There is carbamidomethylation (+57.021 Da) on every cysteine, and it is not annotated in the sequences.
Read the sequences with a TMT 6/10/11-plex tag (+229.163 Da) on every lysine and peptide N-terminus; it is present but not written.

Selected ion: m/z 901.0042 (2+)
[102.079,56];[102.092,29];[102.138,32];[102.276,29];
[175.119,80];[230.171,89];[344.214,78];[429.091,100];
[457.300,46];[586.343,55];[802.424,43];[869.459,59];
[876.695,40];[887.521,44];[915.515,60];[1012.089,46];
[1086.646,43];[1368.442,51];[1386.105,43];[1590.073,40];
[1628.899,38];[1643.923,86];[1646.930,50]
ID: NIEESIVANVVSAAR (confident, 99%)
Mods: only the fixed ones; Molecular formula: C74[13C]4H134N21[15N]O26; Share of listed intensity explained: 40%; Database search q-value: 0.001; From protein: Synaptopodin-2 (Synpo2, D4A702); Residues: 1150-1164; Taxon: Rattus norvegicus; Residues whose order the peaks leave open: V7-A14
Annotation: y1 at 175.12 | intact tag at 230.17 | b1 at 344.21 | b2 at 457.30 | b3 at 586.34 | b5 at 802.42 | b6 at 915.52 | y11 at 1086.65

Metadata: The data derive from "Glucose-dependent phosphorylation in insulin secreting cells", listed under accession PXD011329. The sample was prepared from Rattus norvegicus. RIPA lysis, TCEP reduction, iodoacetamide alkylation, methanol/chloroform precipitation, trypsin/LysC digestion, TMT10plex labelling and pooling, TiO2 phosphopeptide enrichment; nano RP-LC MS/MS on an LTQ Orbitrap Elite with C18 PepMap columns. Recorded for this sample: strain: INS-1E; material: cell lysate; medium: Krebs-Ringer bicarbonate HEPES buffer; multiplexed conditions: high glucose 16.7 mM and low glucose 2.5 mM at 5, 30 and 60 min. The protease here was trypsin. Note that the instrument was LTQ Orbitrap Elite.